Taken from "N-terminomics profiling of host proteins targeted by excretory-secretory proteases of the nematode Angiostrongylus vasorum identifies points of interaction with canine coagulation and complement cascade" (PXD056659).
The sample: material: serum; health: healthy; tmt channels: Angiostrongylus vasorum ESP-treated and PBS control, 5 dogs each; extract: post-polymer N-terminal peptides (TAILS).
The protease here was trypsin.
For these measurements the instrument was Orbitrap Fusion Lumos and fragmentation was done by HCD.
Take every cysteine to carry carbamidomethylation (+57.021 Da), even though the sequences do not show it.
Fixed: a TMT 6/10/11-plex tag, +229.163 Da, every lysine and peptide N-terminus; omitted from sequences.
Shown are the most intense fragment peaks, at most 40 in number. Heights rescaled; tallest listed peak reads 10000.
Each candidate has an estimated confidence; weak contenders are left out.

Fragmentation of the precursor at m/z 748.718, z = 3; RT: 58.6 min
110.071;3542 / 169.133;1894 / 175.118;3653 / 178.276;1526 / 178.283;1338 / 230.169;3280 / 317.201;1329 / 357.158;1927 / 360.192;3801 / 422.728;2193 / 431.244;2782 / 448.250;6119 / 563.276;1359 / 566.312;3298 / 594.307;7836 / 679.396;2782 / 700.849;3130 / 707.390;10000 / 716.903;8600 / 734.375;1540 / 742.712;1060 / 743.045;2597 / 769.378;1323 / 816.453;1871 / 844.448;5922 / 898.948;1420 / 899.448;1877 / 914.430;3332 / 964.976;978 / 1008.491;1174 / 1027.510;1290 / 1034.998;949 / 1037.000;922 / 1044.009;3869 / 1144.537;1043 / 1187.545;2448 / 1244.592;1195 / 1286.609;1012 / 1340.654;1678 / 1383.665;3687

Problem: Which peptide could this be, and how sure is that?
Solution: {"SNYIHPVCLPDRDTATR": "99%"}

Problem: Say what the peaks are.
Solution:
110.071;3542 imm. H / 169.133;1894 n/a / 175.118;3653 y1 / 178.276;1526 n/a / 178.283;1338 n/a / 230.169;3280 cleaved tag / 317.201;1329 b1 / 357.158;1927 internal-PVC / 360.192;3801 y6(2+) / 422.728;2193 b5(2+) / 431.244;2782 b2 / 448.250;6119 y4 / 563.276;1359 y5 / 566.312;3298 a3 / 594.307;7836 b3 / 679.396;2782 a4 / 700.849;3130 y12(2+) / 707.390;10000 b4 / 716.903;8600 n/a / 734.375;1540 n/a / 742.712;1060 parent-H2O(3+) / 743.045;2597 parent-NH3(3+) / 769.378;1323 y13(2+) / 816.453;1871 a5 / 844.448;5922 b5 / 898.948;1420 b13(2+) / 899.448;1877 b13(2+)+i / 914.430;3332 y8-NH3 / 964.976;978 n/a / 1008.491;1174 n/a / 1027.510;1290 y9-NH3 / 1034.998;949 n/a / 1037.000;922 n/a / 1044.009;3869 n/a / 1144.537;1043 n/a / 1187.545;2448 y10-NH3 / 1244.592;1195 n/a / 1286.609;1012 y11-NH3 / 1340.654;1678 n/a / 1383.665;3687 y12-NH3